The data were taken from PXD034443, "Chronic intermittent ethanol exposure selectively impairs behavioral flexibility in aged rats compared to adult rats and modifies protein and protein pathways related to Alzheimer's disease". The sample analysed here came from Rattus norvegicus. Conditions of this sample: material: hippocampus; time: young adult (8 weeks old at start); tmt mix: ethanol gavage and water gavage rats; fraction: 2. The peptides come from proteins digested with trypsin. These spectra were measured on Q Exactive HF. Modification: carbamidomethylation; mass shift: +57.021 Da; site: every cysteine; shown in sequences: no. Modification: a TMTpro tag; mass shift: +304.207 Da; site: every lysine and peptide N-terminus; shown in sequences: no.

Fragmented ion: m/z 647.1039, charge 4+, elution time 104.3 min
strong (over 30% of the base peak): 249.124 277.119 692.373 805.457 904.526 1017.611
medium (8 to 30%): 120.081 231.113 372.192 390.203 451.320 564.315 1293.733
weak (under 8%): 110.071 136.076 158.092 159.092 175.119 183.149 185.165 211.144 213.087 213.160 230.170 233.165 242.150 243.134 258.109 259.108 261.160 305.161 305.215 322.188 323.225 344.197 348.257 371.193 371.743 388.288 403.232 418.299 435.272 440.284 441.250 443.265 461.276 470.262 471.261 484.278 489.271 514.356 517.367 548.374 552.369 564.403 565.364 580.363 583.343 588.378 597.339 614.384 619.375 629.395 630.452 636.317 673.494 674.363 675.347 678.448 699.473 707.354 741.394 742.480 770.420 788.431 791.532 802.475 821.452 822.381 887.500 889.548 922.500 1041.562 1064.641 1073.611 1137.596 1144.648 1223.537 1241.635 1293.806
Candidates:
  SEDADSGQEPLFTILINK	fairly high
Modifications: only the fixed ones; Monoisotopic mass: 2584.3881 Da; Precursor error: -0.6 ppm; Backbone bonds with an ion: 8 of 17; From protein: Rhotekin (Rtkn, Q6V7V2); Residues: 332-349; Measured neutral mass: 2584.386 Da; Order not shown by the fragments: S1-D3, S6-E9, P10-I14
Fragment matches:
y1	451.320
y2	565.364
y3	678.448
y4	791.532
b3	636.317
b4	707.354
b5	822.381
b9	1223.537
immonium F	120.081
cleaved tag	305.215
Likely co-fragmented peptide: IPNIFAIGDVVAGPM[Oxidation]LAHK (4+), giving y2 588.378, b3 629.395, b4 742.480, b5 889.548, y7 1073.611, y8 1144.648